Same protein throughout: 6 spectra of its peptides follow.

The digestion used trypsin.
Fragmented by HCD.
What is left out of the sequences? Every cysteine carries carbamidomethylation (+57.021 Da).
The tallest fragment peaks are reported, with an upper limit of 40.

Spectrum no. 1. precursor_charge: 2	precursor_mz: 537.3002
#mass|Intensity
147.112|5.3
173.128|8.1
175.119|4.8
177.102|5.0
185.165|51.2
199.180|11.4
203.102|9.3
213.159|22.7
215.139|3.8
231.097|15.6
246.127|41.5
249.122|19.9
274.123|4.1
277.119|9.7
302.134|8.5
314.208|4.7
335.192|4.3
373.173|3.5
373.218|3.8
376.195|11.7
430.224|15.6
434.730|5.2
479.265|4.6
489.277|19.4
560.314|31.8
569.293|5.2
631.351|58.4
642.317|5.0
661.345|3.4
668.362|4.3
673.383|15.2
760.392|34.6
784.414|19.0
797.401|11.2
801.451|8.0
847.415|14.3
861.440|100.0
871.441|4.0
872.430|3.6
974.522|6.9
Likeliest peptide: VLTEAAINSR
Probability correct: 99%
Explained peaks: 175.119 -> y1, 376.195 -> y3, 489.277 -> y4, 560.314 -> y5, 631.351 -> y6, 760.392 -> y7, 861.440 -> y8, 974.522 -> y9, 213.159 -> b2, 314.208 -> b3, 185.165 -> a2, 203.102 -> int. TE-CO, 215.139 -> int. LT, 231.097 -> int. TE, 302.134 -> int. TEA, 373.173 -> int. TEAA

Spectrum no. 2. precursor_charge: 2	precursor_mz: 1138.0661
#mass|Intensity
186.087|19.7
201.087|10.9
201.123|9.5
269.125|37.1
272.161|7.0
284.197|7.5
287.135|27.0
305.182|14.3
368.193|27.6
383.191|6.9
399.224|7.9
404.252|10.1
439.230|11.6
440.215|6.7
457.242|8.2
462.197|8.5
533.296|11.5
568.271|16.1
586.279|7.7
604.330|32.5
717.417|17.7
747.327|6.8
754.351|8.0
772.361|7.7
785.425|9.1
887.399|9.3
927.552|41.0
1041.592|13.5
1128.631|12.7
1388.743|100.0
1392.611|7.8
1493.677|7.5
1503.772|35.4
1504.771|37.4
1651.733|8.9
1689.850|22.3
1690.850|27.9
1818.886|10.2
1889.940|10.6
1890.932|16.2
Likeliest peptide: GQTVAEWDPYSNPIIAEVSAK
Probability correct: 99%
Explained peaks: 305.182 -> y3, 404.252 -> y4, 533.296 -> y5, 604.330 -> y6, 717.417 -> y7, 927.552 -> y9, 1041.592 -> y10, 1128.631 -> y11, 1388.743 -> y13, 1503.772 -> y14, 1689.850 -> y15, 1818.886 -> y16, 1889.940 -> y17, 186.087 -> b2, 287.135 -> b3, 457.242 -> b5, 586.279 -> b6, 772.361 -> b7, 887.399 -> b8, 201.123 -> y2-NH3, 269.125 -> b3-H2O, 368.193 -> b4-H2O, 439.230 -> b5-H2O, 440.215 -> b5-NH3, 568.271 -> b6-H2O, 754.351 -> b7-H2O, 201.087 -> int. AE, 272.161 -> int. TVA, 462.197 -> int. PYSN, 1504.771 -> y14 iso1, 1690.850 -> y15 iso1, 1890.932 -> y17 iso1

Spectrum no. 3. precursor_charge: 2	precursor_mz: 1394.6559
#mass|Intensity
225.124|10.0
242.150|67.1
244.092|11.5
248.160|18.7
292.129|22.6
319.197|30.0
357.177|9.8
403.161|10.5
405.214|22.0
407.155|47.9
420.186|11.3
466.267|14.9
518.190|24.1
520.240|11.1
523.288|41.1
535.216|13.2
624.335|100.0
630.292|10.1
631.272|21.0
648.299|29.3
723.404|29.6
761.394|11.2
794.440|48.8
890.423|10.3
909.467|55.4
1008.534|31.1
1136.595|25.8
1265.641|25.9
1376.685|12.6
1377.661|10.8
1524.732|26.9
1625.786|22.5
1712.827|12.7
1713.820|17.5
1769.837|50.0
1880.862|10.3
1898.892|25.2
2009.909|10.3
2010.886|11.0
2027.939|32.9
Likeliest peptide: IQYQDIEEGSTMQEQVDAVTGFATK
Probability correct: 98%
Explained peaks: 248.160 -> y2, 319.197 -> y3, 466.267 -> y4, 523.288 -> y5, 624.335 -> y6, 723.404 -> y7, 794.440 -> y8, 909.467 -> y9, 1008.534 -> y10, 1136.595 -> y11, 1265.641 -> y12, 1524.732 -> y14, 1625.786 -> y15, 1712.827 -> y16, 1769.837 -> y17, 1898.892 -> y18, 2027.939 -> y19, 242.150 -> b2, 405.214 -> b3, 648.299 -> b5, 890.423 -> b7, 1880.862 -> y18-H2O, 2009.909 -> y19-H2O, 2010.886 -> y19-NH3, 225.124 -> b2-NH3, 630.292 -> b5-H2O, 631.272 -> b5-NH3, 244.092 -> int. QD, 292.129 -> int. QY, 357.177 -> int. QDI, 407.155 -> int. YQD, 420.186 -> int. QYQ, 520.240 -> int. YQDI, 535.216 -> int. QYQD, 1713.820 -> y16 iso1

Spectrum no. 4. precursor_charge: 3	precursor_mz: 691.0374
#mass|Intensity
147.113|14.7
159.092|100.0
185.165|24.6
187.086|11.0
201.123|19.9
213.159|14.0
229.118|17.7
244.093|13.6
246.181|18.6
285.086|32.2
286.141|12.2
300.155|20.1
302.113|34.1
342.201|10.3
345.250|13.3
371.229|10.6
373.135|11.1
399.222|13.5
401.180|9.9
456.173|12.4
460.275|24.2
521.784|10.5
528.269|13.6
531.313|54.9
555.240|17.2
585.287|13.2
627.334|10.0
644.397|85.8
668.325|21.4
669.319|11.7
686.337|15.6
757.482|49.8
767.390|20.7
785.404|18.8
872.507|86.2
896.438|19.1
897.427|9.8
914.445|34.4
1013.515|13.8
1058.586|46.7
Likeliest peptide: LVDQETVEVWDILADVVK
Probability correct: 99%
Explained peaks: 147.113 -> y1, 246.181 -> y2, 345.250 -> y3, 460.275 -> y4, 531.313 -> y5, 644.397 -> y6, 757.482 -> y7, 872.507 -> y8, 1058.586 -> y9, 213.159 -> b2, 585.287 -> b5, 686.337 -> b6, 785.404 -> b7, 914.445 -> b8, 1013.515 -> b9, 668.325 -> b6-H2O, 767.390 -> b7-H2O, 896.438 -> b8-H2O, 185.165 -> a2, 201.123 -> int. TV, 229.118 -> int. VE, 244.093 -> int. DQ, 286.141 -> int. ADV, 300.155 -> int. LAD, 302.113 -> int. WD, 342.201 -> int. DIL, 373.135 -> int. DQE, 399.222 -> int. LADV, 401.180 -> int. VWD, 159.092 -> Imm-W

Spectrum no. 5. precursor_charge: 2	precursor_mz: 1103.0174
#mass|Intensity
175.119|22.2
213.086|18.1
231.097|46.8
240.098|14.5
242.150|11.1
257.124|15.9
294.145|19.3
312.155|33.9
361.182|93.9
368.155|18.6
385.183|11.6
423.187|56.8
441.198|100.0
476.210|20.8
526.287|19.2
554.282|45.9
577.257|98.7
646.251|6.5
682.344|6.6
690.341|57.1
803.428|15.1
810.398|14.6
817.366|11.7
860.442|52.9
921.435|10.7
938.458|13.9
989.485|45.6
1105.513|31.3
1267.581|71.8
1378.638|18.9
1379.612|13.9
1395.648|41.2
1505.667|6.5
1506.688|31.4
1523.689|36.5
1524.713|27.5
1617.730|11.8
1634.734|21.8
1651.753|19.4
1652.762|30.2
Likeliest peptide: [-17.0265]-QVTEIQQQYDEGLITDGER
Probability correct: 99%
Explained peaks: 175.119 -> y1, 361.182 -> y3, 476.210 -> y4, 577.257 -> y5, 690.341 -> y6, 803.428 -> y7, 860.442 -> y8, 989.485 -> y9, 1267.581 -> y11, 1395.648 -> y12, 1523.689 -> y13, 1651.753 -> y14, 312.155 -> b3, 441.198 -> b4, 554.282 -> b5, 682.344 -> b6, 810.398 -> b7, 938.458 -> b8, 1634.734 -> y14-NH3, 294.145 -> b3-H2O, 423.187 -> b4-H2O, 921.435 -> b8-NH3, 526.287 -> a5, 213.086 -> int. TE-H2O, 231.097 -> int. TE, 242.150 -> int. IQ, 257.124 -> int. QQ, 385.183 -> int. QQQ, 1652.762 -> y14 iso1

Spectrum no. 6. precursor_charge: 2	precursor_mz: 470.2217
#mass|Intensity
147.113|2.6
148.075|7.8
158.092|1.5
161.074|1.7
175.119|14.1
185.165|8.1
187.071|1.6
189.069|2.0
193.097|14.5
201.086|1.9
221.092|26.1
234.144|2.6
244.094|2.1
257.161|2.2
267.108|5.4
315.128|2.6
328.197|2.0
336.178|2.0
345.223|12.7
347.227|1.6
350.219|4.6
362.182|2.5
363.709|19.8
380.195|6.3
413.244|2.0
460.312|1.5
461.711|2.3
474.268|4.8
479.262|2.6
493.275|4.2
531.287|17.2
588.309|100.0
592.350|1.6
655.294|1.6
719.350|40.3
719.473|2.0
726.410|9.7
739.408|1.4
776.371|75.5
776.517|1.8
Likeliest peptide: YGMGGEAVR
Probability correct: 99%
Explained peaks: 175.119 -> y1, 345.223 -> y3, 474.268 -> y4, 531.287 -> y5, 588.309 -> y6, 719.350 -> y7, 776.371 -> y8, 221.092 -> b2, 158.092 -> y1-NH3, 257.161 -> y2-NH3, 328.197 -> y3-NH3, 193.097 -> a2, 461.711 -> p-NH3 2+, 161.074 -> int. GM-CO, 187.071 -> int. GE, 189.069 -> int. GM, 201.086 -> int. EA, 244.094 -> int. GGE, 315.128 -> int. GGEA
Probable co-eluting peptide: LVHEILSK/2 at m/z 469.79, with 147.113 -> y1, 234.144 -> y2, 347.227 -> y3, 350.219 -> b3, 460.312 -> y4, 479.262 -> b4, 726.410 -> y6

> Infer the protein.
DNA-directed RNA polymerase subunit beta' (rpoC, Q6MJ10, Bdellovibrio bacteriovorus).

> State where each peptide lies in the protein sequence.
YGMGGEAVR (178-186), LVDQETVEVWDILADVVK (400-417), QVTEIQQQYDEGLITDGER (647-665), GQTVAEWDPYSNPIIAEVSAK (1000-1020), IQYQDIEEGSTMQEQVDAVTGFATK (1021-1045), VLTEAAINSR (1311-1320).

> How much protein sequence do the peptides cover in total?
7% (102 of 1375 residues).